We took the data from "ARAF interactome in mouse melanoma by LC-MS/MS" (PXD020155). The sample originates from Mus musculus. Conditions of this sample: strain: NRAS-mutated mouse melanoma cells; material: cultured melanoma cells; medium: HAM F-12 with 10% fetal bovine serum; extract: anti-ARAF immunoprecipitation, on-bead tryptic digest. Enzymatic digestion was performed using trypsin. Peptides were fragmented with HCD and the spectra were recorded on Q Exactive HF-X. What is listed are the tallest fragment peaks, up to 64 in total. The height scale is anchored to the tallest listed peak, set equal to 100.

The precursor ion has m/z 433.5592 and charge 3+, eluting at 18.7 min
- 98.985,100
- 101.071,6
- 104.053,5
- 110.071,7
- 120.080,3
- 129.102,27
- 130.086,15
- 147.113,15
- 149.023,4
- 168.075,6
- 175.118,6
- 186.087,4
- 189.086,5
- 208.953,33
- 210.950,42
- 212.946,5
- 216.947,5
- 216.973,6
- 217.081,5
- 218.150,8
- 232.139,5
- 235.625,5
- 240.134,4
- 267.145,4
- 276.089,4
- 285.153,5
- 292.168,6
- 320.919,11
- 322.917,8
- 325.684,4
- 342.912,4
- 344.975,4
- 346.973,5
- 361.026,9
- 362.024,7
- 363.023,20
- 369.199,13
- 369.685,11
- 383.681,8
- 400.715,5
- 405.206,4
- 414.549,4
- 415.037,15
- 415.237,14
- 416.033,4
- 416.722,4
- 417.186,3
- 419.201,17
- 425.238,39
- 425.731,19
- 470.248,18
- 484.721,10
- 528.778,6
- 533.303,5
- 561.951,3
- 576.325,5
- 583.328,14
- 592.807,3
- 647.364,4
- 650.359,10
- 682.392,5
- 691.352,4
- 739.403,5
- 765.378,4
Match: GGQTREHAMLAK
Probability: 0.90
Modified residues: none; Molecular formula: C53H91N19O17S; Monoisotopic mass: 1297.6561 Da; Share of listed intensity explained: 20%; Precursor neutral mass: 1297.656 Da
Fragment ions: 101.071 is immonium Q, 104.053 is immonium M, 110.071 is immonium H, 129.102 is y1-H2O+, 130.086 is y1-NH3+, 147.113 is y1+, 218.150 is y2+, 383.681 is b7++, 414.549 is y11+++, 419.201 is b8++, 484.721 is b9++, 528.778 is y9++, 533.303 is y5+, 592.807 is y10++
Another precursor seems to contribute: QGVLTHGR, 2+, precursor 434.24. Ions: 175.118 is y1+, 186.087 is b2+, 232.139 is y2+, 285.153 is b3+, 369.199 is y3+, 470.248 is y4+, 583.328 is y5+